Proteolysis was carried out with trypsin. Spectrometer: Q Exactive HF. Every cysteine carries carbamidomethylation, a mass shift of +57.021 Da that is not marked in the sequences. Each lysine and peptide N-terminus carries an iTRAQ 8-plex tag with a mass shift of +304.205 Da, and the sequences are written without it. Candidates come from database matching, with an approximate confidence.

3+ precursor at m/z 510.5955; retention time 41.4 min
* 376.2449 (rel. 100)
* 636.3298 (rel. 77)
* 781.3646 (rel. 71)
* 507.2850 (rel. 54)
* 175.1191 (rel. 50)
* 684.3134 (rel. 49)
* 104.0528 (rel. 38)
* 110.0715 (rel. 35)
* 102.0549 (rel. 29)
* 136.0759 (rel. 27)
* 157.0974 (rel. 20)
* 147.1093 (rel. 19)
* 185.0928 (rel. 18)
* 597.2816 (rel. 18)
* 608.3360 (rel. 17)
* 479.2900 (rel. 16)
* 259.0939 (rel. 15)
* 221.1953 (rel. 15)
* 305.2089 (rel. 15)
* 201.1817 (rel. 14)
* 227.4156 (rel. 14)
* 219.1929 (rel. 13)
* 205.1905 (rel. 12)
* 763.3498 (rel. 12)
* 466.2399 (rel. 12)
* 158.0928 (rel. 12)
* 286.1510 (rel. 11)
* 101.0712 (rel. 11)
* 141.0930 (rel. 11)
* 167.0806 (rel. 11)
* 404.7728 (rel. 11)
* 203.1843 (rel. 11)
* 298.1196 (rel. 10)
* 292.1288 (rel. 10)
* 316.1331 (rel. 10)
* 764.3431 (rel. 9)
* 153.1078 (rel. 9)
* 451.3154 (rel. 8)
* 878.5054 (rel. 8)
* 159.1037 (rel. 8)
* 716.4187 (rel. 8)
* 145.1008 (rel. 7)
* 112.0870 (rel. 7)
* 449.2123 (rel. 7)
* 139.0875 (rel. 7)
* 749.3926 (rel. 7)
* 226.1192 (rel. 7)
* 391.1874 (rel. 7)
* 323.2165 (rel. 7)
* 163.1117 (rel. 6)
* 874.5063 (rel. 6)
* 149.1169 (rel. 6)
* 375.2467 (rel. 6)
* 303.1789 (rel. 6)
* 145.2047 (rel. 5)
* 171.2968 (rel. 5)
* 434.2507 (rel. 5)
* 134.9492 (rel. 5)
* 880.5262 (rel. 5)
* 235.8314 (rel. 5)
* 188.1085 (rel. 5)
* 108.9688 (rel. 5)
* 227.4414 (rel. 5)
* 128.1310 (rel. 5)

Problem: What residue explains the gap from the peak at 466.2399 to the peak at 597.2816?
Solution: The gap equals 131.0417 and corresponds to methionine (M), which has a residue mass of 131.0405.

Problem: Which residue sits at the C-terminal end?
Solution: R (arginine).

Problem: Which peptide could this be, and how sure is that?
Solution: AMELPSMYQR (0.99)

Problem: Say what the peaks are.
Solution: imm(Q) 101.0712 | imm(E) 102.0549 | imm(M) 104.0528 | imm(R-17) 112.0870 | imm(Y) 136.0759 | int. PS-28 157.0974 | y1-17 158.0928 | int. PS-18 167.0806 | y1 175.1191 | int. PS 185.0928 | y2-17 286.1510 | int. YQ 292.1288 | int. PSM-18 298.1196 | y2 303.1789 | int. PSM 316.1331 | b1 376.2449 | y6(2+) 391.1874 | y3-17 449.2123 | y3 466.2399 | a2 479.2900 | b2 507.2850 | y4 597.2816 | a3 608.3360 | b3 636.3298 | y5 684.3134 | y6-18 763.3498 | y6-17 764.3431 | y6 781.3646